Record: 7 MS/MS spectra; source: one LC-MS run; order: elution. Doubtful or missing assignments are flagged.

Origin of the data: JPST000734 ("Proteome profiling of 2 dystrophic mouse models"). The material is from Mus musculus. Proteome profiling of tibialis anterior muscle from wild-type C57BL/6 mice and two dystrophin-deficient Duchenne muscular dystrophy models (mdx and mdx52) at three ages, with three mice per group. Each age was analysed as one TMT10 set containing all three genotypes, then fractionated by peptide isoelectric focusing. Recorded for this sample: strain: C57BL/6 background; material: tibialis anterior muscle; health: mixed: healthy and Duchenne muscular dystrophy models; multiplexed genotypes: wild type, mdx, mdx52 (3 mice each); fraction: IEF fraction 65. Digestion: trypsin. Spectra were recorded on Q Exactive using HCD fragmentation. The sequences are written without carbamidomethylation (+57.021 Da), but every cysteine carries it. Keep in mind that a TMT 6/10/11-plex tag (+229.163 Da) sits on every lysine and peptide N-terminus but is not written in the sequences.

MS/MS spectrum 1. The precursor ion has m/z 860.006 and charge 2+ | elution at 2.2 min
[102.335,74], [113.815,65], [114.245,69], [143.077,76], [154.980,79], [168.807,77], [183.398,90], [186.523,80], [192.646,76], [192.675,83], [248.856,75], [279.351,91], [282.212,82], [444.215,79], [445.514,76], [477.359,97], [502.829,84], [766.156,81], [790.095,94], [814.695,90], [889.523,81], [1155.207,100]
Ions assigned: no assignments
Sequences that fit: no peptide assigned
Measured neutral mass: 1717.997 Da

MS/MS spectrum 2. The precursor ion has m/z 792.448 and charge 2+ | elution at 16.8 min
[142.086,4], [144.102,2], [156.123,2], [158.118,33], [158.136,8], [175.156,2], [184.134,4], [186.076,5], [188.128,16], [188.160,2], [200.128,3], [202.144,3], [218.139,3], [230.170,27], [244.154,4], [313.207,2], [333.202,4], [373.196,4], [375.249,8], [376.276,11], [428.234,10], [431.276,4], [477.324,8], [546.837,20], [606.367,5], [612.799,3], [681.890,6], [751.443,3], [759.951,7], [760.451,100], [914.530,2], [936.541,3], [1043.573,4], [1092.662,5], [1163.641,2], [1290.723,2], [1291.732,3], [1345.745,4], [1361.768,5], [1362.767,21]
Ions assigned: 376.276 y1, 477.324 y2, 606.367 y3, 1092.662 y5, 546.837 y5^2+, 428.234 b2-64, 914.530 b4-64, 1043.573 b5-64, 760.451 p-64^2+, 230.170 intact tag
Sequences that fit: {"M(+15.99)DKEETK": "highly likely, 90%"}
Mods: oxidation on M1 | Matched intensity: 53% | Cleavages seen: 4 of 6 | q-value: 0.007 | Protein's organism: Mus musculus | Measured neutral mass: 1582.881 Da

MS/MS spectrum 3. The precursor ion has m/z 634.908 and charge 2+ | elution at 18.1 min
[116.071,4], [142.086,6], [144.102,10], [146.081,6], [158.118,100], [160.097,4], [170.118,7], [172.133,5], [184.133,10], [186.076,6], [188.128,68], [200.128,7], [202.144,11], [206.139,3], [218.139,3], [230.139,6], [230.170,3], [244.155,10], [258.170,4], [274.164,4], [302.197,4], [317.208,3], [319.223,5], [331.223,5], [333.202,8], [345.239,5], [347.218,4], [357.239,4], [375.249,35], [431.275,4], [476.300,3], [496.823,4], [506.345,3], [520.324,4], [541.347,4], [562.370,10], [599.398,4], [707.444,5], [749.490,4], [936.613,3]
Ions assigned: no assignments
Sequences that fit: none found
Measured neutral mass: 1267.801 Da

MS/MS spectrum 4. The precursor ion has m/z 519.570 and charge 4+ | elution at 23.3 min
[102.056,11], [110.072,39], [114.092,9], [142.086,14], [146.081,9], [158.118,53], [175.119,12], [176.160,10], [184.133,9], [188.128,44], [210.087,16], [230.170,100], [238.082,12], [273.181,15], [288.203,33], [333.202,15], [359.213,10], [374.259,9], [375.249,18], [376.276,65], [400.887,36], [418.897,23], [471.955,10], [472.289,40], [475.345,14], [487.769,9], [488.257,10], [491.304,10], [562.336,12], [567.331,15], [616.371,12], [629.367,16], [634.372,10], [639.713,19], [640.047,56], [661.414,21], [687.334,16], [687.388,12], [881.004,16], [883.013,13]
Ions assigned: 376.276 y1, 491.304 y2, 562.336 y3, 661.414 y4, 359.213 b1, 488.257 b2, 472.289 b6^3+, 567.331 b9^3+, 102.056 immonium E, 230.170 intact tag
Sequences that fit: {"EEKPKDVADK": "highly likely, 85%", "other": "less likely, 15%"}
Mods: only the fixed ones | Matched intensity: 34% | Cleavages seen: 6 of 9 | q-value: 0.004 | Protein's organism: Mus musculus | Measured neutral mass: 2074.251 Da

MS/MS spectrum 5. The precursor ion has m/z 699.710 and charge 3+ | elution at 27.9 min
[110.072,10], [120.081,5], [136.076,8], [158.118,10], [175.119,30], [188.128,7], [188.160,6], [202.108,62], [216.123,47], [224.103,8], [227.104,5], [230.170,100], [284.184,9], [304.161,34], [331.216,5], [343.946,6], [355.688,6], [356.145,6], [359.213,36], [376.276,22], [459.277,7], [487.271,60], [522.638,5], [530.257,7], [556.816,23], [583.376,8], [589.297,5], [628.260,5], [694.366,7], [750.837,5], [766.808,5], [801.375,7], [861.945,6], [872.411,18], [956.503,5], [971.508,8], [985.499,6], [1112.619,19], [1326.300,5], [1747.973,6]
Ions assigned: 175.119 y1, 304.161 y2, 530.257 y4, 1112.619 y7, 556.816 y7^2+, 359.213 b1, 487.271 b2, 801.375 b5, 872.411 b6, 985.499 b7, 331.216 a1, 459.277 a2, 356.145 int. PEE, 583.376 int. PQK, 230.170 intact tag
Sequences that fit: {"EQPGCALPQKPEER": "almost certain, 99%"}
Mods: only the fixed ones | Matched intensity: 57% | Cleavages seen: 8 of 13 | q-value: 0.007 | Protein's organism: Mus musculus | Measured neutral mass: 2096.108 Da

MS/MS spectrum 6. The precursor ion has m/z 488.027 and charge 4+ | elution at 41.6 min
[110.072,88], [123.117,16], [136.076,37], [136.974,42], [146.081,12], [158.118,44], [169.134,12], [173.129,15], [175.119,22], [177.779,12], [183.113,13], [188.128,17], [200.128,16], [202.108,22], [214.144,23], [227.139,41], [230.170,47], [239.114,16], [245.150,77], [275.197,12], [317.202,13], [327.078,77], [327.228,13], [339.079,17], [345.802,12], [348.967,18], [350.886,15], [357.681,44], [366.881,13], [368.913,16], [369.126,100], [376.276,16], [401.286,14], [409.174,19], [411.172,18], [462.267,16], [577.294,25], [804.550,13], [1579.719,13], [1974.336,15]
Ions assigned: no assignments
Sequences that fit: not identified
Measured neutral mass: 1948.079 Da

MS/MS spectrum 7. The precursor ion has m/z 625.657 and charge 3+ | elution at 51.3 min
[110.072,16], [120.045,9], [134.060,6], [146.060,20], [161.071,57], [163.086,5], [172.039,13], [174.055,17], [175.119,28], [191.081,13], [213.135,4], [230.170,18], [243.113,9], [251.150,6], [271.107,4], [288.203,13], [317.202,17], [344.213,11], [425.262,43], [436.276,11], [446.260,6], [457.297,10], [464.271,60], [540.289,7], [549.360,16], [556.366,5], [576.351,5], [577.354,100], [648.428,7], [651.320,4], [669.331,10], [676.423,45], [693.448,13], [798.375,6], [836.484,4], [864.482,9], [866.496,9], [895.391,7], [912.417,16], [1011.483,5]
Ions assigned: no assignments
Sequences that fit: none found
Measured neutral mass: 1873.949 Da